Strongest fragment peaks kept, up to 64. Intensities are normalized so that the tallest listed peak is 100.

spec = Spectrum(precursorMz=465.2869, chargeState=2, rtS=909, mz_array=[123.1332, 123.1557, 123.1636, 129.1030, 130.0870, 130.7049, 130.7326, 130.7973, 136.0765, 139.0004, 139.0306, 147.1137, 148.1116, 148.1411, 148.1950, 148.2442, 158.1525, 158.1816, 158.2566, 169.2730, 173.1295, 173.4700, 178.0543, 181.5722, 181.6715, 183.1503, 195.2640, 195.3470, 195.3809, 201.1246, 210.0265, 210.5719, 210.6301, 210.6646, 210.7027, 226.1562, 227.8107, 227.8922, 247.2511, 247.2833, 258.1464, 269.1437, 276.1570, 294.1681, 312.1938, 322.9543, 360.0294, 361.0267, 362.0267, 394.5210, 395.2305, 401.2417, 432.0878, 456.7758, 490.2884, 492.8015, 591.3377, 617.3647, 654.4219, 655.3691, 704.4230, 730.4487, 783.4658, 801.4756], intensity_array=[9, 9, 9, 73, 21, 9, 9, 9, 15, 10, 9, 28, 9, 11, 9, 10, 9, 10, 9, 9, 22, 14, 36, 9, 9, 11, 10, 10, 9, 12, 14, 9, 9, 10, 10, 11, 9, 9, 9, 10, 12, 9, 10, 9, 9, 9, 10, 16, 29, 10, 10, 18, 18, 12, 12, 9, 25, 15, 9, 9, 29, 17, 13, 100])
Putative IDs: {"KPLTTLEK": "99%"}
Calculated mass: 928.5593 Da
Precursor mass error: -0.1 ppm
Intensity explained: 41%
Source protein: GDP-L-fucose synthase (fcl, A0A6G7GXR4)
Neutral mass: 928.559 Da
Stretches of unproven order: T5-L6
Annotation:
- y(7), 801.4756
- y(1)-H2O, 129.1030
- y(6), 704.4230
- y(1), 147.1137
- y(5), 591.3377
- y(1)-NH3, 130.0870
- y(7)^2, 401.2417
- b(7), 783.4658
- p-NH3^2, 456.7758
- y(2)-H2O, 258.1464
- y(4), 490.2884
- b(2), 226.1562
- y(2), 276.1570
- PLTTLE internal, 655.3691
- b(6), 654.4219
- PLT internal, 312.1938

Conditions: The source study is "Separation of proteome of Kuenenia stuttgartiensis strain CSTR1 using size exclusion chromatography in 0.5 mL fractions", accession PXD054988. The analysed material came from Candidatus Kuenenia stuttgartensis. Sample conditions: run type: fraction series; strain: CSTR1; material: cell extract; extract: size exclusion fraction F18 (0.5 mL); fraction: F18. The digestion used trypsin. Setup: Orbitrap Fusion, HCD.